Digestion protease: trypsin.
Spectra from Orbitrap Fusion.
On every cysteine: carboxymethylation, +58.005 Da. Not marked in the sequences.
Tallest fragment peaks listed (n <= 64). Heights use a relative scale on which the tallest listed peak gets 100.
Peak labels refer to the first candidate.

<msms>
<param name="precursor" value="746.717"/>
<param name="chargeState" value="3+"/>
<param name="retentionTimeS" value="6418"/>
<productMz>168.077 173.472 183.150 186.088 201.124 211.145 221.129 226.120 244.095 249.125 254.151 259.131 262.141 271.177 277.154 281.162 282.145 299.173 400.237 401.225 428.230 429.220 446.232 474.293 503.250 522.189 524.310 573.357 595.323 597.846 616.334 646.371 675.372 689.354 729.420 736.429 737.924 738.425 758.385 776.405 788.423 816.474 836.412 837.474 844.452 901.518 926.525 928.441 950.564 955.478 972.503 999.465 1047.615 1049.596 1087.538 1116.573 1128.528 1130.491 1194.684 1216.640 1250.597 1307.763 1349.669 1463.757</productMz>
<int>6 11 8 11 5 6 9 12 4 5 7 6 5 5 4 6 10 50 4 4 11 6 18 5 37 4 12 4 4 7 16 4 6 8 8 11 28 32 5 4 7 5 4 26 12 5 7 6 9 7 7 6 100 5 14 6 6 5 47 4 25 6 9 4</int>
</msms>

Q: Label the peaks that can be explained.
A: y2 (262.141); y4 (446.232); y5 (503.250); y6 (616.334); y7 (729.420); y8 (844.452); y9 (972.503); y10 (1087.538); y11 (1250.597); y12 (1349.669); b6 (429.220); b9 (776.405); y9-NH3 (955.478); b3-H2O (226.120); b8-H2O (595.323); b9-H2O (758.385); int. AGG (186.088); int. GGAI (299.173); int. YDQD (522.189)

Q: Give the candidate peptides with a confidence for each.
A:
1. GSVAGGAIYLVYDQDLLGPSDK - 99%

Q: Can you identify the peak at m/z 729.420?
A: The annotation at m/z 729.420 is y7, which stands for the last 7 residues (LLGPSDK), charge 1+.

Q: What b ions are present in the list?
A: b6 and b9.